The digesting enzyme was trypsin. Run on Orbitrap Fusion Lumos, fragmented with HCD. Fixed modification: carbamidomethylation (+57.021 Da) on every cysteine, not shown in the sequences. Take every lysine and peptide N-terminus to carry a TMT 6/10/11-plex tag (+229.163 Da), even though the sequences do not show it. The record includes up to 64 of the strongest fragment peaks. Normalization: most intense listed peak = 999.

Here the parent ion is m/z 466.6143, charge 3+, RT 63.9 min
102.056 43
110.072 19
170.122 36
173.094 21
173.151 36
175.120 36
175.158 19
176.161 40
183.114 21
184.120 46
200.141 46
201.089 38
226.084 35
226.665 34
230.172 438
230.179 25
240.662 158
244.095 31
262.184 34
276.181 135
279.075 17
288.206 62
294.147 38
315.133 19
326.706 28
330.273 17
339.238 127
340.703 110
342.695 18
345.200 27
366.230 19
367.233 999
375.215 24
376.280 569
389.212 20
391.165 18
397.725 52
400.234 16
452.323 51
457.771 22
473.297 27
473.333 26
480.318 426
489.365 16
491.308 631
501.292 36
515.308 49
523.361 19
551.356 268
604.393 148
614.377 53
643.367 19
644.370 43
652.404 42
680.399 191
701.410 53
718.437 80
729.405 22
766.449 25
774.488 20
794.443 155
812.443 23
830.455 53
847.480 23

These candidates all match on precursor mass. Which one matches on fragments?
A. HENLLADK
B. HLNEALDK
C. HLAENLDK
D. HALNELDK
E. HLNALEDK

HLAENLDK, choice C. In terms of matched b and y ions, the counts are 4 for A, 9 for B, 15 for C, 10 for D and 6 for E.

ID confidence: 0.99
Fragment annotation:
  367.233 b1
  491.308 y2
  376.280 y1
  230.172 whole tag
  480.318 b2
  551.356 b3
  680.399 b4
  240.662 b2++
  794.443 b5
  604.393 y3
  276.181 b3++
  339.238 a1
  340.703 b4++
  718.437 y4
  830.455 y5-NH3
  701.410 y4-NH3
  397.725 b5++
  452.323 a2
  184.120 b1++
  102.056 immonium E
  652.404 a4
  201.089 internal-AE
  226.084 internal-EN-H2O
  244.095 internal-EN
  473.297 y2-H2O
  766.449 a5
  847.480 y5
  173.094 internal-AE-CO
  389.212 b5-NH3++
  110.072 immonium H
  315.133 internal-AEN
  523.361 a3